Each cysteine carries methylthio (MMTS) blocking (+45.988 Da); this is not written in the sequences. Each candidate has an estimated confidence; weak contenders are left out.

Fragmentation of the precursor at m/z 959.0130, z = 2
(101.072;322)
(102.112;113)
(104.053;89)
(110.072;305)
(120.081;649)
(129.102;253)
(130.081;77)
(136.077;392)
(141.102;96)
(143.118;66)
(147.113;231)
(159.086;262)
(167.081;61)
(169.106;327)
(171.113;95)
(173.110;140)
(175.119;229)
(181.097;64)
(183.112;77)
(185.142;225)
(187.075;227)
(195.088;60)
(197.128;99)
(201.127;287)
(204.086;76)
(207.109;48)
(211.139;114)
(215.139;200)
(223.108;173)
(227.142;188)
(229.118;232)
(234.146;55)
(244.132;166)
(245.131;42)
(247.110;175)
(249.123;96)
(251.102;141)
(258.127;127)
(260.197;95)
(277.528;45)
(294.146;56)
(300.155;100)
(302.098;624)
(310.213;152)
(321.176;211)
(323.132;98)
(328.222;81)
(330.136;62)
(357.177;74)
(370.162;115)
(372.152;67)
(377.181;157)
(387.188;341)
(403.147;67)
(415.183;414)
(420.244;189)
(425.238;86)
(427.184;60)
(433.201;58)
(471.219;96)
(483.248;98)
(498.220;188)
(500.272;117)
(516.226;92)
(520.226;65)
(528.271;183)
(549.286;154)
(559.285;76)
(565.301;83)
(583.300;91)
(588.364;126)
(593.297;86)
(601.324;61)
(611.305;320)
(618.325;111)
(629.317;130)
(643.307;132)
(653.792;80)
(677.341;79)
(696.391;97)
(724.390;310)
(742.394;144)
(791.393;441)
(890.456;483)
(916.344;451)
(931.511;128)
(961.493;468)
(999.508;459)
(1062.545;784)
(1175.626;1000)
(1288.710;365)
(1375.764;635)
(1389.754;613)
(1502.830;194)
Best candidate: GEDILTILTAVNQEVSSK (prob. 99%)
Mods: none | Formula: C82H141N21O31 | Calculated mass: 1916.0102 Da | Matched intensity: 53% | Bonds covered: 16 of 17 | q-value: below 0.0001 | Measured neutral mass: 1916.011 Da
Peak annotations: 147.113 y1+; 234.146 y2+; 321.176 y3+; 420.244 y4+; 549.286 y5+; 677.341 y6+; 791.393 y7+; 890.456 y8+; 961.493 y9+; 1062.545 y10+; 1175.626 y11+; 1288.710 y12+; 1389.754 y13+; 1502.830 y14+; 187.075 b2+; 302.098 b3+; 415.183 b4+; 528.271 b5+; 629.317 b6+; 742.394 b7+; 129.102 y1-H2O+; 611.305 b6-H2O+; 724.390 b7-H2O+; 387.188 a4+; 500.272 a5+; 143.118 int AV-CO; 171.113 int AV; 197.128 int LT-H2O; 215.139 int LT; 229.118 int DI; 310.213 int ILT-H2O; 328.222 int ILT; 357.177 int QEV; 372.152 int NQE; 471.219 int VNQE; 101.072 imm. Q

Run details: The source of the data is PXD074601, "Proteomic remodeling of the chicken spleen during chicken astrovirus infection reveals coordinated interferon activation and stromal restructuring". The sample comes from Gallus gallus. Recorded for this sample: strain: specific-pathogen-free White Leghorn; material: spleen; time: 4 days post-infection. The protease used was trypsin. Instrument = Q Exactive.